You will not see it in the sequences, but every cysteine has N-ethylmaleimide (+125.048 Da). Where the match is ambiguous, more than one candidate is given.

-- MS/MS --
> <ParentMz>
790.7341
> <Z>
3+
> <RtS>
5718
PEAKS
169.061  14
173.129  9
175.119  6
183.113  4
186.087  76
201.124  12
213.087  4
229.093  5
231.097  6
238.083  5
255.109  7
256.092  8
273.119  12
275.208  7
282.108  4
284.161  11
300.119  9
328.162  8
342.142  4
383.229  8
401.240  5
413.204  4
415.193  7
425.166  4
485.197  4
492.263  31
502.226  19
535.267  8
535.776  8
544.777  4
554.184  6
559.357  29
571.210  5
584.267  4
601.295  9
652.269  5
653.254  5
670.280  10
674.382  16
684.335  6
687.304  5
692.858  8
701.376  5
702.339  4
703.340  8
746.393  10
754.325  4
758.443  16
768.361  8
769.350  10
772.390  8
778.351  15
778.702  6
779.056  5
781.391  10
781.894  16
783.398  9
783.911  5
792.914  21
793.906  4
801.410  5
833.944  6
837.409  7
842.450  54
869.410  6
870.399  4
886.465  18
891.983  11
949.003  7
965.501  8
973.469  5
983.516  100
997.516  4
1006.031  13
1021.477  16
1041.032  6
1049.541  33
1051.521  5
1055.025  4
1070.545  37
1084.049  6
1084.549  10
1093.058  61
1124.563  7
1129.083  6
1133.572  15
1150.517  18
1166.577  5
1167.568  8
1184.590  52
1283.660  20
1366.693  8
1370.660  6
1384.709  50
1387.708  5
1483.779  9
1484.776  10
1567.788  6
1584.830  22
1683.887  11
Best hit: NASSNNVVTVTVNSPPDDGNIKK
Confidence: 99%
Other candidates: none close
Modifications: none
Formula: C98H164N30O38
Intensity explained: 74%
Residues the ladder does not order: N1-A2, P16-D17, G19-I21
Peak labels:
983.516  y9
186.087  b2
1093.058  y21(2+)
842.450  y16(2+)
1184.590  y11
1384.709  y13
1070.545  y10
1049.541  y20(2+)
492.263  y9(2+)
559.357  y5
1584.830  y15
792.914  y15(2+)
1283.660  y12
886.465  y8
674.382  y6
169.061  b2-NH3
1006.031  y19(2+)
273.119  b3
201.124  int. VT
1683.887  y16
891.983  y17(2+)
769.350  b8-NH3
670.280  b7-NH3
1484.776  y14+i
1084.549  y21-NH3(2+)
1483.779  y14
173.129  int. VT-CO
256.092  b3-NH3
772.390  y7-NH3
965.501  y9-H2O
692.858  y13(2+)
328.162  int. NNV
1366.693  y13-H2O
1167.568  y11-NH3
535.776  y10(2+)
768.361  b8-H2O
255.109  b3-H2O
275.208  y2
949.003  y18(2+)
415.193  int. SNNV
1084.049  y21-H2O(2+)
1041.032  y20-NH3(2+)
833.944  y16-NH3(2+)
1567.788  y15-NH3
869.410  b9-H2O
1370.660  b14-NH3
783.911  y15-H2O(2+)
1166.577  y11-H2O
687.304  b7
571.210  b6-NH3
401.240  int. VTVT
229.093  int. NN
213.087  int. PD
342.142  b4-H2O
997.516  y19-NH3(2+)
870.399  b9-NH3
425.166  int. PPDD
183.113  int. VT-H2O

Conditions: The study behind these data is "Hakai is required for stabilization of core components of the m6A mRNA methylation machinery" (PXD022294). Sample origin: Drosophila melanogaster. Recorded for this sample: strain: S2R+; material: cells; genotype: control knockdown (lacZ dsRNA). The proteins had been digested by trypsin. Instrument: Q Exactive Plus; fragmentation: HCD.